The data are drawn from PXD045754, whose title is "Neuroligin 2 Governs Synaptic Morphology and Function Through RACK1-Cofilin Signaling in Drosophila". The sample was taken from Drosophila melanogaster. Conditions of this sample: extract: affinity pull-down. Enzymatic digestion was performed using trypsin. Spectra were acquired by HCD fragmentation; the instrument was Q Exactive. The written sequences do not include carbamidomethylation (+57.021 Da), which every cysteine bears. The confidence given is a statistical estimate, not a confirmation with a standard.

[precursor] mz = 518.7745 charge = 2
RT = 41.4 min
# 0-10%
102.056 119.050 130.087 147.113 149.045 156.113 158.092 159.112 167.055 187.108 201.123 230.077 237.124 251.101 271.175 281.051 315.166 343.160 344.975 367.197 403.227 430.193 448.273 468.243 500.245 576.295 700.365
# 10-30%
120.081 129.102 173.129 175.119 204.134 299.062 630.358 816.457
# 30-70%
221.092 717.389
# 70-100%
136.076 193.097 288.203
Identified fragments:
175.119: y1 +R
288.203: y2 +I
403.227: y3 +D
630.358: y5 +IN
717.389: y6 +S
816.457: y7 +V
221.092: b2 +GY
158.092: y1-NH3
271.175: y2-NH3
500.245: y4-NH3
700.365: y6-NH3
193.097: a2
159.112: internal VS-CO
173.129: internal SI-CO
187.108: internal VS
201.123: internal SI
230.077: internal ND
315.166: internal SIN
343.160: internal IND
430.193: internal SIND
136.076: imm. Y
Candidate: GYVSINDIR
Confidence in the match: 99%
Mods: none | Chemical formula: C45H73N13O15 | Theoretical neutral mass: 1035.5349 Da | Mass error: -0.4 ppm | Explained intensity: 80% | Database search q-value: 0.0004 | Protein: Glycerol-3-phosphate dehydrogenase (Gpo1, Q7K569) | Residues: 635-643